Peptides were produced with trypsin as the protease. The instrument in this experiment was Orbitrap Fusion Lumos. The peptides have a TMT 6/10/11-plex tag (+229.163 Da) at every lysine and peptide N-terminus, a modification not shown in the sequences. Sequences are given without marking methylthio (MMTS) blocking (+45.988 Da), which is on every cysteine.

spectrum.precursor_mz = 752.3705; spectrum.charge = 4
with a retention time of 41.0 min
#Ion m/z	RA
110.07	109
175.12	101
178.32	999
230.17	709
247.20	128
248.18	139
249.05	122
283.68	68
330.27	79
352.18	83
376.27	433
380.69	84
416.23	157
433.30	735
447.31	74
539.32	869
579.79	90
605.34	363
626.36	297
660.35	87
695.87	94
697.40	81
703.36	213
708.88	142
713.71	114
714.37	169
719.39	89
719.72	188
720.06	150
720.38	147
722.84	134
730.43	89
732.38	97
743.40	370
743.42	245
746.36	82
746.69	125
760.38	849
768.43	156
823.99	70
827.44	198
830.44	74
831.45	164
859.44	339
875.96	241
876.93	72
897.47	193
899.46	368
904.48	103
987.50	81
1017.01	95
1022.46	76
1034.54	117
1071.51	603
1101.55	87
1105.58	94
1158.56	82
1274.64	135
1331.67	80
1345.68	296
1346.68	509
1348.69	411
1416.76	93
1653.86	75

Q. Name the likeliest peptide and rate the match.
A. AGSGSGGGVQNGPPAS[Phospho]PTLAHEAAPLPSGR (very high)

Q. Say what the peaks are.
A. 760.38: b8, 230.17: cleaved tag, 743.40: y15-H3PO4 2+, 859.44: b9, 626.36: y6, 875.96: y18-H3PO4 2+, 703.36: b7, 827.44: y17-H3PO4 2+, 897.47: y9, 831.45: a9, 416.23: y4, 768.43: y8, 708.88: y14 2+, 1034.54: y10, 110.07: imm(H), 904.48: y19-H3PO4 2+, 175.12: y1, 732.38: a8, 1105.58: y11, 1416.76: y14, 1101.55: b11, 660.35: y13 2+, 1158.56: b12, 987.50: b10, 697.40: y7, 1653.86: y17-H3PO4

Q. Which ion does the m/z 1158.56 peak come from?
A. The ion b12 gives the peak at m/z 1158.56; it corresponds to the first 12 residues (AGSGSGGGVQNG), charge 1+.

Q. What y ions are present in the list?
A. y1, y4, y6, y7, y8, y9, y10, y11, y13 and y14.

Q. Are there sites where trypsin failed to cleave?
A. No missed sites.